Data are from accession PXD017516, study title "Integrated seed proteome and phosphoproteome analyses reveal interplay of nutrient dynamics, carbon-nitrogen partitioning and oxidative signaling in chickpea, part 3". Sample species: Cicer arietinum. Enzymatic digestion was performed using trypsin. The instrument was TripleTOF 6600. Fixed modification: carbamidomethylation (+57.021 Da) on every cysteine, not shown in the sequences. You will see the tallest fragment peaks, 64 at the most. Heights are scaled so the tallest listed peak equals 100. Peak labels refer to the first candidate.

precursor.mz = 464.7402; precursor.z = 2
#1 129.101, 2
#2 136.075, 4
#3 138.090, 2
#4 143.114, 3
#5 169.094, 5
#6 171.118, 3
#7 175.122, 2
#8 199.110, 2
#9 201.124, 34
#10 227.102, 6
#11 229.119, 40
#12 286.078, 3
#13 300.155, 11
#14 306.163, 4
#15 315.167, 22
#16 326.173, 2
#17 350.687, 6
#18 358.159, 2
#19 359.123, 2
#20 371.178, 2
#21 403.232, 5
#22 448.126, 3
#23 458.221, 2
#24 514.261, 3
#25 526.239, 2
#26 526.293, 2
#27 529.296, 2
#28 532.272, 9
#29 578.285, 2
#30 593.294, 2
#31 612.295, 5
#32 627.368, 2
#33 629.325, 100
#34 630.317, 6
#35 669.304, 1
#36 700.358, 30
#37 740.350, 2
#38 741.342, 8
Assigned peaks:
175.12,y1 +R
403.23,y3 +VE
532.27,y4 +E
629.33,y5 +P
315.17,y5++
700.36,y6 +A
350.69,y6++
229.12,b2 +DL
300.16,b3 +A
514.26,y4-H2O
612.30,y5-NH3
306.16,y5-H2O++
201.12,a2
227.10,int(PE)
326.17,int(PEV)
358.16,int(EVE)
Peptide candidates:
- DLAPEVER [99%]
Elemental formula: C39H65N11O15
Error: -0.3 ppm
Matched intensity: 82%
Cleavages seen: 5 of 7
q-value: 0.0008
Residues whose order the peaks leave open: D1-L2, V6-E7